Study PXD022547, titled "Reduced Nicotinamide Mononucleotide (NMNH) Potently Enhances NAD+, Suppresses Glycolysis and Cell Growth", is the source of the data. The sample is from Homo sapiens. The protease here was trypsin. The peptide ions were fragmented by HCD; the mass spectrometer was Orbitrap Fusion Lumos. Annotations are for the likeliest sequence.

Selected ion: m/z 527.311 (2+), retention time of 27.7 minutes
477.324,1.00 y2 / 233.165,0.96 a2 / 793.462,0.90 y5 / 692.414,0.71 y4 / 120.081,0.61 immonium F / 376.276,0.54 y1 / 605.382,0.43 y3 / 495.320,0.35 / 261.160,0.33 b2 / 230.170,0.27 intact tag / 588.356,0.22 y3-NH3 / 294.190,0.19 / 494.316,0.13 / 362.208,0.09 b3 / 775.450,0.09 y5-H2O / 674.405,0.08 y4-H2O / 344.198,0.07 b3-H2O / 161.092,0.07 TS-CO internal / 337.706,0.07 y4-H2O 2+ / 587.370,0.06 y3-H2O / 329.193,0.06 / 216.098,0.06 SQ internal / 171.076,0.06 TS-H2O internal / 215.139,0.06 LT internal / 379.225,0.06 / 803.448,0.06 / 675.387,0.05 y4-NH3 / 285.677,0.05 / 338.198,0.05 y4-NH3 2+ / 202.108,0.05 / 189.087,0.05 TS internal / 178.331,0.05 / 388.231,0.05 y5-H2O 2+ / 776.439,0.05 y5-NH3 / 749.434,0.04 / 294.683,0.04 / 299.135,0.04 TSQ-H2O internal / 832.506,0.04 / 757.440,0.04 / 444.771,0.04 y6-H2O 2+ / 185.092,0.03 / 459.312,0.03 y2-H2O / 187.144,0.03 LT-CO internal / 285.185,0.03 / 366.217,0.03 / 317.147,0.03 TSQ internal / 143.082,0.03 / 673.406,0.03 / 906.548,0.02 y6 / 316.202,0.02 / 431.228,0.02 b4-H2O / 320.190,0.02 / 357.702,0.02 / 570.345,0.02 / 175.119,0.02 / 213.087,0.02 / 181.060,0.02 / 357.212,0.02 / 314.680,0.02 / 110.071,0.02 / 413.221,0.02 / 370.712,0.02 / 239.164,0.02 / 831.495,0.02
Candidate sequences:
1. FLTSQTK[+229.1629], very high
Molecular formula: C45[13C]4H81N10[15N]O14 | Monoisotopic mass: 1052.6069 Da | Share of listed intensity explained: 81% | Backbone bonds with an ion: 6 of 6 | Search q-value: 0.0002 | Source protein: Leucine-rich repeat-containing protein 47 (LRRC47, Q8N1G4) | Position in protein: 355-361 | Observed mass: 1052.607 Da | Order not fixed by the main ion series: none